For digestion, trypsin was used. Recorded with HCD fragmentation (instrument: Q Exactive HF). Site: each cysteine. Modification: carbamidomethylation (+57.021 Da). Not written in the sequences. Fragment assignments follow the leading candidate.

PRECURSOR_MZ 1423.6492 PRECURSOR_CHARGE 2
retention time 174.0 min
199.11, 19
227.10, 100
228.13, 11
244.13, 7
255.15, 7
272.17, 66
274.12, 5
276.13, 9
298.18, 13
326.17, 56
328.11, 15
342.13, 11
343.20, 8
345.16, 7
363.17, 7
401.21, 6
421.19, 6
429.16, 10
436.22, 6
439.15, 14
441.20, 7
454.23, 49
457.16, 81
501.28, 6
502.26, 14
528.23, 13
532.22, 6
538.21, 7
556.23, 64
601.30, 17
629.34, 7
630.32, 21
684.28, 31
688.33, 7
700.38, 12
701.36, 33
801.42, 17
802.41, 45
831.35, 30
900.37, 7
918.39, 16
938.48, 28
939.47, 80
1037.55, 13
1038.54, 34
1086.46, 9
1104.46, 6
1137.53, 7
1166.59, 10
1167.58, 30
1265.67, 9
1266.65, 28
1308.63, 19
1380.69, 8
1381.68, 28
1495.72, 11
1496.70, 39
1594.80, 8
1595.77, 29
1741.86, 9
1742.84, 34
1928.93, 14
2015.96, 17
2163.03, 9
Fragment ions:
  272.17 y2
  401.21 y3
  502.26 y4
  630.32 y5
  701.36 y6
  802.41 y7
  939.47 y8
  1038.54 y9
  1167.58 y10
  1266.65 y11
  1381.68 y12
  1496.70 y13
  1595.77 y14
  1742.84 y15
  1928.93 y16
  2015.96 y17
  2163.03 y18
  1308.63 y22²⁺
  328.11 b3
  457.16 b4
  556.23 b5
  684.28 b6
  831.35 b7
  918.39 b8
  1104.46 b9
  255.15 y2-NH3
  1137.53 y19-NH3²⁺
  439.15 b4-H2O
  538.21 b5-H2O
  900.37 b8-H2O
  1086.46 b9-H2O
  429.16 a4
  528.23 a5
  199.11 internal PE-CO
  227.10 internal PE
  228.13 internal VQ
  274.12 internal SW
  276.13 internal QF
  326.17 internal PEV
  342.13 internal DPE
  345.16 internal QFS-H2O
  363.17 internal QFS
  421.19 internal FSW
  441.20 internal DPEV
  454.23 internal PEVQ
  601.30 internal PEVQF
  688.33 internal PEVQFS
Candidate: DDPEVQFSWFVDDVEVHTAQTQ[Deamidated]PR
P(correct): 98%
Molecular formula: C126H180N32O44; Calculated monoisotopic mass: 2845.2831 Da; Precursor mass error: +0.3 ppm; Observed mass: 2845.284 Da